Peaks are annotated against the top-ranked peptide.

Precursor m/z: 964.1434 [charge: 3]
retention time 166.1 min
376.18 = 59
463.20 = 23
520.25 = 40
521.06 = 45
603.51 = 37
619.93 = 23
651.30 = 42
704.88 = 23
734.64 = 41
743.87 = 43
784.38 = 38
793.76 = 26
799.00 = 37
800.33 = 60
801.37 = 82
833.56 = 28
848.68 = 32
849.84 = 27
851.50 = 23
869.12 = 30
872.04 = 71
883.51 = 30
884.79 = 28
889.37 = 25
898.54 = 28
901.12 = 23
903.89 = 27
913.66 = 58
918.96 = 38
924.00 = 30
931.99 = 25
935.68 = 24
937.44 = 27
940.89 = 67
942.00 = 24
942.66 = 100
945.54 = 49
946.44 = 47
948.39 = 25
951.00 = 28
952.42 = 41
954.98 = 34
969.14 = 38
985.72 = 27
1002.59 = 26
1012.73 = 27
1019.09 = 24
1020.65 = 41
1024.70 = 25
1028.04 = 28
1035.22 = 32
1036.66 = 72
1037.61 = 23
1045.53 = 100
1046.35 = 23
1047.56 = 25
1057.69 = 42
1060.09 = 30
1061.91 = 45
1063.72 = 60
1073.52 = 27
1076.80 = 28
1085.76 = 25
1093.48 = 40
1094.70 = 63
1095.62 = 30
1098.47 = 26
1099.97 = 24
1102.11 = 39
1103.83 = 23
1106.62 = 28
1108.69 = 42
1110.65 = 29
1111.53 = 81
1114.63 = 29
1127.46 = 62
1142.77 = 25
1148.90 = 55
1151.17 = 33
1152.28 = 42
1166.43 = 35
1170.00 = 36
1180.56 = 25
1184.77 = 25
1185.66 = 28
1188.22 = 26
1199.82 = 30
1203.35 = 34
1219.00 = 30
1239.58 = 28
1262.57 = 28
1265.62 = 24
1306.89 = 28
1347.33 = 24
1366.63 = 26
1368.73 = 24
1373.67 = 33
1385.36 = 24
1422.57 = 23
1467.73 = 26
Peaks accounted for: [(376.18, "y1 +K[TMT6plex]"), (651.30, "y3 +FQ"), (851.50, "y5 +TV"), (1094.70, "y7 +GW"), (1265.62, "y9 +GN"), (1045.53, "y16++"), (801.37, "b7"), (1366.63, "b11"), (1020.65, "b18++"), (1095.62, "y7 isotope")]
Candidate: ANQQFLVYC[Carbamidomethyl]EIDGSGNGWTVFQK[TMT6plex]
Match confidence: 0.99
Alternatives: none found
Precursor error: +4.3 ppm; Explained intensity: 14%; Bond coverage: 7 of 22; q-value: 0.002; Source protein: Fibrinogen gamma chain (FGG, P02679); Order taken from the database: A1-V7, Y8-I11, D12-S14, G15-N16, G17-W18, T19-V20, F21-Q22

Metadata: The sample under study is from Homo sapiens. Digestion of the proteins employed trypsin. Which instrument and fragmentation? Orbitrap Fusion and CID. Low-resolution MS/MS; allow 0.5 m/z on fragment masses.